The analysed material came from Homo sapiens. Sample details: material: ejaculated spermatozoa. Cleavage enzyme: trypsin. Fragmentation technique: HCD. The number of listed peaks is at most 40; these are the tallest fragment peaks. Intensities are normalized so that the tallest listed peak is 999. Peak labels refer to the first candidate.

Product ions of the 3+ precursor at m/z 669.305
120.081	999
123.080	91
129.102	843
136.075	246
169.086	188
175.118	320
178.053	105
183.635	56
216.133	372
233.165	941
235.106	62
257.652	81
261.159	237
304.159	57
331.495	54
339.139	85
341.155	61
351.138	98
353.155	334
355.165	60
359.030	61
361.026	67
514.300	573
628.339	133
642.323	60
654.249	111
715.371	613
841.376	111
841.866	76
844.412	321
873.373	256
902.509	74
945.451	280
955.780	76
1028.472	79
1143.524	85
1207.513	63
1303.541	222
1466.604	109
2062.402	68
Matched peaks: {"120.081": "imm. F", "136.075": "imm. Y", "175.118": "y1", "216.133": "internal SK", "233.165": "a2", "235.106": "internal FS", "257.652": "y4++", "261.159": "b2", "304.159": "y2", "514.300": "y4", "628.339": "y5", "715.371": "y6", "841.376": "y14-CH4SO++", "844.412": "y7", "873.373": "y14++", "945.451": "y8", "1143.524": "y10-CH4SO", "1207.513": "y10"}
First choice: IFSKYC[Carbamidomethyl]DM[Oxidation]TESNPLER
Assignment confidence: 99%
Theoretical neutral mass: 2004.8921 Da
Source protein: Cysteine-rich secretory protein 1 (CRISP1, P54107)
Residues the ladder does not order: I1-F2, S3-C6, D7-M8, P13-L14